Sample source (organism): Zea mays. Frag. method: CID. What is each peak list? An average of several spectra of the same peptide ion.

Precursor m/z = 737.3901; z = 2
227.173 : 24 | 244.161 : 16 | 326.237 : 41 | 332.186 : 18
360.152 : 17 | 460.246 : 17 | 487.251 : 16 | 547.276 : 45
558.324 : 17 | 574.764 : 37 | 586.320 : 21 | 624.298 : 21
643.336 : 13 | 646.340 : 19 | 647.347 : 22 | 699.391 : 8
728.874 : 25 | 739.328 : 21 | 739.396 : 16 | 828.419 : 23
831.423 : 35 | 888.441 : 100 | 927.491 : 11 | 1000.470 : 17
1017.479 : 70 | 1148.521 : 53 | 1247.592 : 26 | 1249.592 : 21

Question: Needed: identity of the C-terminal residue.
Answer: Lysine (K)

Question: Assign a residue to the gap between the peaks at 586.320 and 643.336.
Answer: Spacing 57.016 -> glycine (G), residue mass 57.021.

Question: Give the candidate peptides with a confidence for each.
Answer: ILVMEGGQVSQQGK 0.99

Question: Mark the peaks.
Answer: [(332.186, "y3"), (460.246, "y4"), (547.276, "y5"), (646.340, "y6"), (831.423, "y8"), (888.441, "y9"), (1017.479, "y10"), (1148.521, "y11"), (574.764, "y11^2"), (1247.592, "y12"), (624.298, "y12^2"), (227.173, "b2"), (326.237, "b3"), (586.320, "b5"), (643.336, "b6"), (828.419, "b8"), (927.491, "b9"), (1000.470, "y10-17"), (558.324, "a5"), (728.874, "prec-17^2"), (360.152, "internal-VME")]

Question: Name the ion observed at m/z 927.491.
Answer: The m/z 927.491 peak is b9, meaning the first 9 residues (ILVMEGGQV), charge 1+.

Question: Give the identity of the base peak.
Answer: It is y9 at m/z 888.441: the last 9 residues (GGQVSQQGK), charge 1+.

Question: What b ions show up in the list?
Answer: b2, b3, b5, b6, b8 and b9.